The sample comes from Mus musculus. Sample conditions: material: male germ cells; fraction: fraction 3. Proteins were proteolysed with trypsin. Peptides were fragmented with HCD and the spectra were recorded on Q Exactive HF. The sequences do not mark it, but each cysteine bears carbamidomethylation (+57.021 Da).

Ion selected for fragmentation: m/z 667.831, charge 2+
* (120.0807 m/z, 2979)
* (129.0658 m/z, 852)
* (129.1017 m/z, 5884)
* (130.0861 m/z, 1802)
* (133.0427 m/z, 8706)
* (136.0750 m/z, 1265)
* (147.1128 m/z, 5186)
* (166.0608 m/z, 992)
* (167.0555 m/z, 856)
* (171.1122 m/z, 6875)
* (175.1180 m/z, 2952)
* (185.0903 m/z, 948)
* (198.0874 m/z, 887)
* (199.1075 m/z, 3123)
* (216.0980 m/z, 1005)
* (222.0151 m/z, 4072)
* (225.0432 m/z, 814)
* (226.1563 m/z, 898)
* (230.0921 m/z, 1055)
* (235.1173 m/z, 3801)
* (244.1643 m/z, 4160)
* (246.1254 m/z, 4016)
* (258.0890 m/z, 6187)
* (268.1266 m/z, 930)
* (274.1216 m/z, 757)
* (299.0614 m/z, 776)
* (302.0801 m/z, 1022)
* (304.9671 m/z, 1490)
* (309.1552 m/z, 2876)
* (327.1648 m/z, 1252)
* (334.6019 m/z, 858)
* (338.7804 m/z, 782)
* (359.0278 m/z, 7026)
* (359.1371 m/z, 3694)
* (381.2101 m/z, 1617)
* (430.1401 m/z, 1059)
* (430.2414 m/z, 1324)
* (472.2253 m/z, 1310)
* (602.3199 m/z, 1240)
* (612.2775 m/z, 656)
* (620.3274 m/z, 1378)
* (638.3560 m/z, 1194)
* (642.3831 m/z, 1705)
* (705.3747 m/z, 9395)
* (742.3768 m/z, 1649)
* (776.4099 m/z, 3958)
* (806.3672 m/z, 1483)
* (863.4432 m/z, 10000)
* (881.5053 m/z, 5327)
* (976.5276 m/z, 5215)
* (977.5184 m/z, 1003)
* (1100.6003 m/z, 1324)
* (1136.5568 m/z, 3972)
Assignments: y1 +K 147.1128, y7 705.3747, y8 +A 776.4099, y9 +S 863.4432, y10 +L 976.5276, y11 +C 1136.5568, b2 +TP 199.1075, b3 +C 359.1371, b4 +L 472.2253, y1-H2O 129.1017, y1-NH3 130.0861, b6-H2O 612.2775, a2 171.1122, C(cam) immonium 133.0427
Putative IDs: {"TPCLSAPSSSTVK": 0.99}
Bond coverage: 6 of 12
Taxon: Mus musculus
Order not shown by the fragments: T1-P2, P7-V12